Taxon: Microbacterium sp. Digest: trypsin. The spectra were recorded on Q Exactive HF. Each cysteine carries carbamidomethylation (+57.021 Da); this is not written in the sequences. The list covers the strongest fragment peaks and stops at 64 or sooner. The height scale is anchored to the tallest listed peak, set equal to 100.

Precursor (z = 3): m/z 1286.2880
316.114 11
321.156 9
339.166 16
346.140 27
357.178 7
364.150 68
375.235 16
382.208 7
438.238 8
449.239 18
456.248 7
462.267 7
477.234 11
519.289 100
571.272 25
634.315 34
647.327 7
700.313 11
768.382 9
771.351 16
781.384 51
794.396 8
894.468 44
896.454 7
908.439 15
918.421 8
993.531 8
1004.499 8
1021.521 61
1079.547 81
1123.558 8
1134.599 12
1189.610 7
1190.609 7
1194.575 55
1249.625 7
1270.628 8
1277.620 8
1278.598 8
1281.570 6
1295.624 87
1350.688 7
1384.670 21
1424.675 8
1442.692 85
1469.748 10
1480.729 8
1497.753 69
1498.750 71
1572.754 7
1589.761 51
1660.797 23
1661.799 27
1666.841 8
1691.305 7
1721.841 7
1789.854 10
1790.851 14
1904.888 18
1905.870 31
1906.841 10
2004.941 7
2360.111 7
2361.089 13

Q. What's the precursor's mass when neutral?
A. The expression (m/z − 1.00728) × 3 evaluates to 3855.842 Da.

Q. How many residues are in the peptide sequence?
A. It contains 35 residues.

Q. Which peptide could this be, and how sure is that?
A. FTDLPGVQQHFNIPASTVDEAFFTDGQLFDGSSIR (99%)

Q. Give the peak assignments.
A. 519.289 -> y5 | 1295.624 -> y12 | 1442.692 -> y13 | 1079.547 -> y10 | 1498.750 -> b13 M+1 | 1497.753 -> b13 | 364.150 -> b3 | 1194.575 -> y11 | 1589.761 -> y14 | 781.384 -> y7 | 894.468 -> y8 | 634.315 -> y6 | 346.140 -> b3-H2O | 1661.799 -> y15 M+1 | 571.272 -> int PASTVD | 1660.797 -> y15 | 1384.670 -> b12 | 449.239 -> a4 | 375.235 -> y3 | 1790.851 -> y16 M+1 | 477.234 -> b4 | 316.114 -> int DEA | 1469.748 -> a13 | 1789.854 -> y16 | 1424.675 -> y13-H2O | 1277.620 -> y12-H2O | 1278.598 -> y12-NH3 | 1123.558 -> b10 | 1270.628 -> b11 | 1480.729 -> b13-NH3 | 382.208 -> int PGVQ | 357.178 -> int PAST | 456.248 -> int PASTV | 462.267 -> y4 | 647.327 -> int PGVQQH | 2360.111 -> y22

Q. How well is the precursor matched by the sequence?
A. The expected m/z is 1286.2866, making the error +1.1 ppm.

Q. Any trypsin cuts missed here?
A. None present.